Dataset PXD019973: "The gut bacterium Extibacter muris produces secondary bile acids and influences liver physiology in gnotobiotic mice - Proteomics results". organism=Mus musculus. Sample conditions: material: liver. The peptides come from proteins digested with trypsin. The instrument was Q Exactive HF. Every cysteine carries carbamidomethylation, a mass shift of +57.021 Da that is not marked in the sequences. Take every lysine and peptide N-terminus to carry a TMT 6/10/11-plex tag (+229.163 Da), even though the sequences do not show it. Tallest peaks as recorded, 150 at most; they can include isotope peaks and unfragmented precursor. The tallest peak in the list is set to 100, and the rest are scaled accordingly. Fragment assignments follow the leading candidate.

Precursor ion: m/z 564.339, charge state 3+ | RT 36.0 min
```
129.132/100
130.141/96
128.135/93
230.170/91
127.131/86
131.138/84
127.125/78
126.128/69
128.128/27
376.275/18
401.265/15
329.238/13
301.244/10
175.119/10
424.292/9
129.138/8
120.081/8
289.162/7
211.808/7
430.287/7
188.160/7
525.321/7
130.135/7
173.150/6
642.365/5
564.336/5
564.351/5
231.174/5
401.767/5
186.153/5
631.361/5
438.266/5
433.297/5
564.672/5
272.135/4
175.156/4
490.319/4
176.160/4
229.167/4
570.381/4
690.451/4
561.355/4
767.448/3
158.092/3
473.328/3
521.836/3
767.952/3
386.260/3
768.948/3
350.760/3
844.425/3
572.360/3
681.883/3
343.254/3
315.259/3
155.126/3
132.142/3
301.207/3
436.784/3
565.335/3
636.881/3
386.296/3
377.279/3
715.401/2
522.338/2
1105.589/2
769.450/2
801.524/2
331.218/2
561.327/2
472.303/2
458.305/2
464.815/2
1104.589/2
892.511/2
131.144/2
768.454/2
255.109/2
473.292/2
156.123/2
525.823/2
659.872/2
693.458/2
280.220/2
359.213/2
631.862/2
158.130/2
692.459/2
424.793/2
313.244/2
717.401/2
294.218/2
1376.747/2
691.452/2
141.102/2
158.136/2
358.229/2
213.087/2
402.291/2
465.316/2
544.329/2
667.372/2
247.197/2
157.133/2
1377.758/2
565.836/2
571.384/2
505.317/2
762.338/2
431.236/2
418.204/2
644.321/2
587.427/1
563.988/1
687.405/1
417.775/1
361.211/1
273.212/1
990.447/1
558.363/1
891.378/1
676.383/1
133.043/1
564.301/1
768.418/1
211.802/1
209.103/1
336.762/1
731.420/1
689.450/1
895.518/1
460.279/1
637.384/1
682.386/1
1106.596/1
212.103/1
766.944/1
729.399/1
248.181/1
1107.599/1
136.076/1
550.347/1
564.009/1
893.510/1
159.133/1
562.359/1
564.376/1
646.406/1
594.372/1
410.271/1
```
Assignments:
376.275 y1 +K
490.319 y2 +N
424.292 y3++ +K
525.321 y5++ +SD
631.361 y7++ +PD
681.883 y8++ +T
329.238 b1 +V
430.287 b2 +T
642.365 b4 +PD
729.399 b5 +S
844.425 b6 +D
473.292 y2-NH3
301.244 a1
402.291 a2
564.336 precursor+++
230.170 cleaved tag
126.128 reporter
127.125 reporter
127.131 reporter
128.128 reporter
128.135 reporter
129.132 reporter
129.138 reporter
130.135 reporter
130.141 reporter
131.138 reporter
131.144 reporter
132.142 reporter 13C
231.174 cleaved tag 13C
377.279 y1 13C
424.793 y3++ 13C
525.823 y5++ 13C
564.672 precursor+++ 13C
631.862 y7++ 13C
682.386 y8++ 13C
Interpretation: VTPDSDKNK
How sure: fairly confident
Modifications: only the fixed ones; Molecular formula: C65[13C]12H130N15[15N]3O23; Theoretical neutral mass: 1689.9870 Da; Matched intensity: 75%; Bond coverage: 7 of 8; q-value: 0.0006; Species: Mus musculus
Apparently also in the isolation window: IKVENTEENR (3+, m/z 563.99): y1 175.119, y2 289.162, y3 418.204, y6 762.338, y7 891.378, y8 990.447